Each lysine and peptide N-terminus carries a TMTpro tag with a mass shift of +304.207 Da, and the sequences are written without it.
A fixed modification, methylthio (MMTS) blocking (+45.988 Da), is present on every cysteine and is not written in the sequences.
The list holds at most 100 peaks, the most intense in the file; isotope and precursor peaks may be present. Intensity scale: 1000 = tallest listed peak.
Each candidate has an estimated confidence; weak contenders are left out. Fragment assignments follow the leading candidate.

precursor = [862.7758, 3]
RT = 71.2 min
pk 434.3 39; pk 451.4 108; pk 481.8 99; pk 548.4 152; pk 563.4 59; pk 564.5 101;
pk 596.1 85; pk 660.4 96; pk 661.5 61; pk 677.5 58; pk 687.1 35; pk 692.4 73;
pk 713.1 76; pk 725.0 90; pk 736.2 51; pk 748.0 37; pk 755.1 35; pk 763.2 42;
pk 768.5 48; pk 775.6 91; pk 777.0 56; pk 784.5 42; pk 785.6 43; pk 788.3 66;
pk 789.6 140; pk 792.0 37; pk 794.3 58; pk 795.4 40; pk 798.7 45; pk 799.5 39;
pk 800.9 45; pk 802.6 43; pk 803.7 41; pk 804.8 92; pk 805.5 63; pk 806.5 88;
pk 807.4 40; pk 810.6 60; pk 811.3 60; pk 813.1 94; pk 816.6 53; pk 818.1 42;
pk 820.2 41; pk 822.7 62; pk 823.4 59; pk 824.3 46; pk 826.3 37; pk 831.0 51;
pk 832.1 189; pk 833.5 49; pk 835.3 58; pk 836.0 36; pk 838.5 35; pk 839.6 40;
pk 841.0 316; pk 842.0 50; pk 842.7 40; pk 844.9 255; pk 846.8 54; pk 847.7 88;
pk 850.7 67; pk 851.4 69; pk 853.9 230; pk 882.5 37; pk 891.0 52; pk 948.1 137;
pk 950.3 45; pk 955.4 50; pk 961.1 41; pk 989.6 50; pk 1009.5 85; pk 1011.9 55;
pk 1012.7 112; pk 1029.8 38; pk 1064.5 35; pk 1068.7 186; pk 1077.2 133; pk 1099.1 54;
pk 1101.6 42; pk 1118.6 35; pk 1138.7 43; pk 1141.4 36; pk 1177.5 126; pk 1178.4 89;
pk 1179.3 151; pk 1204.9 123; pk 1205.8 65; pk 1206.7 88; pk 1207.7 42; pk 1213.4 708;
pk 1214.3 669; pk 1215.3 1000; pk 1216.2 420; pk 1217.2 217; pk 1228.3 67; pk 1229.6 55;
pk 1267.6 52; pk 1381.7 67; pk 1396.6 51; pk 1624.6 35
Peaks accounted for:
451.4,y1
564.5,y2
677.5,y3
806.5,y4
481.8,y5²⁺
596.1,y7²⁺
725.0,y9²⁺
789.6,y10²⁺
853.9,y11²⁺
948.1,y13²⁺
1012.7,y14²⁺
1077.2,y15²⁺
563.4,b2
692.4,b3
823.4,b4
1009.5,b6
1267.6,b8
1396.6,b9
1624.6,b11
813.1,b11²⁺
891.0,b12²⁺
955.4,b13²⁺
1068.7,b15²⁺
844.9,y11-H2O²⁺
660.4,y8²⁺ or y3-NH3
807.4,y4 iso1
ID: EEEMGEEEEVEREIIK
Estimated probability: 99%
Formula: C97[13C]14H182N22[15N]4O41S | Bonds covered: 14 of 15 | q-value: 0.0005 | Order not shown by the fragments: V10-E11

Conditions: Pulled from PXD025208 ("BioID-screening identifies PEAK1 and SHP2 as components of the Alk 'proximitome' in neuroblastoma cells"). The biological material was derived from Homo sapiens. Sample conditions: strain: neuroblastoma cell line expressing inducible ALK-BirA*; material: cells; extract: streptavidin pull-down of biotinylated proteins. Enzyme used for proteolysis: trypsin. Fragmentation: CID; instrument: Orbitrap Fusion Lumos. Fragment masses are of low resolution, good to about 0.5 m/z.